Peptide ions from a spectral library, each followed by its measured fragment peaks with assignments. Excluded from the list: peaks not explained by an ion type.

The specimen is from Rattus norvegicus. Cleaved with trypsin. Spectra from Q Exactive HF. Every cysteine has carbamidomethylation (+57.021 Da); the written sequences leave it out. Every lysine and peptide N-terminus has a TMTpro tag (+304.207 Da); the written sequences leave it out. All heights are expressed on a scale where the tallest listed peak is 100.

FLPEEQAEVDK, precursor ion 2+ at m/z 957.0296
mz 305.214 relInt 15 id whole tag
mz 424.288 relInt 15 id a_1
mz 451.320 relInt 35 id y_1
mz 452.283 relInt 68 id b_1
mz 484.204 relInt 5 id int(PEEQ)
mz 537.372 relInt 12 id a_2
mz 565.367 relInt 62 id b_2
mz 566.344 relInt 18 id y_2
mz 665.415 relInt 16 id y_3
mz 684.283 relInt 7 id int(PEEQAE)
mz 791.462 relInt 11 id b_4
mz 794.458 relInt 15 id y_4
mz 865.494 relInt 16 id y_5
mz 920.504 relInt 13 id b_5
mz 993.553 relInt 9 id y_6
mz 1048.563 relInt 13 id b_6
mz 1119.606 relInt 9 id b_7
mz 1122.596 relInt 9 id y_7
mz 1248.644 relInt 17 id b_8
mz 1347.710 relInt 8 id b_9
mz 1348.692 relInt 62 id y_9
mz 1461.775 relInt 12 id y_10
mz 1462.740 relInt 15 id b_10
mz 1913.053 relInt 100 id prec
Confidence: very high